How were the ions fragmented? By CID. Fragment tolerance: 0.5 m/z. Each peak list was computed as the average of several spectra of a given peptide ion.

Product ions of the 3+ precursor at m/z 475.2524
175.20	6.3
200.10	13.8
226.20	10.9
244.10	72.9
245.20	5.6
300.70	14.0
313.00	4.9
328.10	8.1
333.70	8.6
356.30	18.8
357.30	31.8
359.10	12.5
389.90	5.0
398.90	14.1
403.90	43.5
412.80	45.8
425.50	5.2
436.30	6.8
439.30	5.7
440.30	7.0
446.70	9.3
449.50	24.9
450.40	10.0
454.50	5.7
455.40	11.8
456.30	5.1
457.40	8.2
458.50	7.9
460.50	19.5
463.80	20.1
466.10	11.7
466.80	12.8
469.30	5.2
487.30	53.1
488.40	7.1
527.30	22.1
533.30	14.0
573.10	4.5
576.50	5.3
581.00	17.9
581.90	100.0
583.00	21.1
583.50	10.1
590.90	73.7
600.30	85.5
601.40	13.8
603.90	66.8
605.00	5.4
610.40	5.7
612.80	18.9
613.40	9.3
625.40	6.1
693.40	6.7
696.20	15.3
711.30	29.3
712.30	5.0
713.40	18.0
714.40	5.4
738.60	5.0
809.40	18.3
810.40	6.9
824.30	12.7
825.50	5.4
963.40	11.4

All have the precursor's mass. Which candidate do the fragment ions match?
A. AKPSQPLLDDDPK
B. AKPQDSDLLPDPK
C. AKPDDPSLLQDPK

Option C. Totals of matched b and y ions: 7 for A, 9 for B and 19 for C.

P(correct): 0.99
Marked peaks: b11-H2O++ at 581.90; y5 at 600.30; b11++ at 590.90; y2 at 244.10; y11-H2O++ at 603.90; y4 at 487.30; b8++ at 412.80; b8-H2O++ at 403.90; y6++ at 357.30; b7 at 711.30; y8++ at 449.50; b5 at 527.30; y11++ at 612.80; b7++ at 356.30; y6 at 713.40; y5++ at 300.70; b10++ at 533.30; y5 M+1 at 601.40; b2 at 200.10; b8 at 824.30; y3 at 359.10; y2-H2O at 226.20; y4 M+1 at 488.40; y8-H2O++ at 440.30; y6 M+1 at 714.40; b7 M+1 at 712.30